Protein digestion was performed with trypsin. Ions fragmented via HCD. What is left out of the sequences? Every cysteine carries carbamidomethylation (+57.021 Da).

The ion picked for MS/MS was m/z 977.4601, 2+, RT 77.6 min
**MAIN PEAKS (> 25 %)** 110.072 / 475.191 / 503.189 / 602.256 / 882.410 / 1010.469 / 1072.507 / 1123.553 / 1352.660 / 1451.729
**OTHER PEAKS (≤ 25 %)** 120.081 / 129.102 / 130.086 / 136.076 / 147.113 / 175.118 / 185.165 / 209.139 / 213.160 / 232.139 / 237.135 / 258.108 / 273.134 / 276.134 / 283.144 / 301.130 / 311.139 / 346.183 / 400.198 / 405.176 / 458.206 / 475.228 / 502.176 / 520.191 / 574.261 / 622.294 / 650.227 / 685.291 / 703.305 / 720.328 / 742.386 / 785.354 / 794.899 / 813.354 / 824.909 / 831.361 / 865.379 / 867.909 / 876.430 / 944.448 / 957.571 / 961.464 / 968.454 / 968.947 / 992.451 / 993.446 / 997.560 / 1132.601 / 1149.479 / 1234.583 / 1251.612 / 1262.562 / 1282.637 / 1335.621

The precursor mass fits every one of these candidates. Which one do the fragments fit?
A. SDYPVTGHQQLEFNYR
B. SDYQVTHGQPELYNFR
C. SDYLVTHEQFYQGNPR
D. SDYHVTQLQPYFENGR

D - SDYHVTQLQPYFENGR. Matched fragment ions of the b and y series: 5 for A, 5 for B, 3 for C and 20 for D.

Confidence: very strong
Labelled peaks: {"110.072": "imm. H", "120.081": "imm. F", "136.076": "imm. Y", "175.118": "y1", "209.139": "int. HV-CO", "232.139": "y2", "237.135": "int. HV", "273.134": "int. YH-CO", "283.144": "int. YF-CO", "301.130": "int. YH", "311.139": "int. YF", "346.183": "y3", "400.198": "int. YHV", "475.191": "a4", "475.228": "y4", "503.189": "b4", "574.261": "a5", "602.256": "b5", "622.294": "y5", "685.291": "b6-H2O", "703.305": "b6", "785.354": "y6", "794.899": "y13++", "813.354": "b7-H2O", "831.361": "b7", "865.379": "y7-NH3", "867.909": "y14-NH3++", "876.430": "y14++", "882.410": "y7", "944.448": "b8", "968.454": "p-H2O++", "968.947": "p-NH3++", "992.451": "y8-H2O", "993.446": "y8-NH3", "1010.469": "y8", "1072.507": "b9", "1123.553": "y9", "1234.583": "y10-NH3", "1251.612": "y10", "1335.621": "y11-NH3", "1352.660": "y11", "1451.729": "y12"}